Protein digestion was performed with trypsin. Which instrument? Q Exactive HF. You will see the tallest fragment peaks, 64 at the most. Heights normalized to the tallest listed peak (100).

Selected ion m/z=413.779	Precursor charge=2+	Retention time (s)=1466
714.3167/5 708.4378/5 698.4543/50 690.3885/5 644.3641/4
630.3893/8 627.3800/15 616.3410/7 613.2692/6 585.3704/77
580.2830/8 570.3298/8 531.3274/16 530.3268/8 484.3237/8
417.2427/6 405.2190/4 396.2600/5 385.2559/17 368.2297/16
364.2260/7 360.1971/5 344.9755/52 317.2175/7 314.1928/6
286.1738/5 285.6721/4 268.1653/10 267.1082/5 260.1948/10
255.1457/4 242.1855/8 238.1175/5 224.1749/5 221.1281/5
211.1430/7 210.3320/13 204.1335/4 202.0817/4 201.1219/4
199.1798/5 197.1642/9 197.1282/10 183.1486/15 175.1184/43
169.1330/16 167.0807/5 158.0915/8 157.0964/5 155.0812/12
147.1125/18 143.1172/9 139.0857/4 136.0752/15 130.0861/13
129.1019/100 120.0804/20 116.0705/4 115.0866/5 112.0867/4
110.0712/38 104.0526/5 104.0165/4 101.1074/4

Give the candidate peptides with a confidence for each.
KLTVPLR
Certainty: 0.99

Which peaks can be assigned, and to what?
a1 101.1074; R-NH3 immonium 112.0867; y1-NH3 158.0915; y1 175.1184; b2-H2O 224.1749; b2 242.1855; y3-NH3 368.2297; y3 385.2559; y4 484.3237; y5 585.3704; y6 698.4543

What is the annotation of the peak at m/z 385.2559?
mz=385.2559; ion=y3; description=the last 3 residues (PLR), charge 1+

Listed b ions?
b2.

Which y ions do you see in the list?
y1, y3, y4, y5 and y6.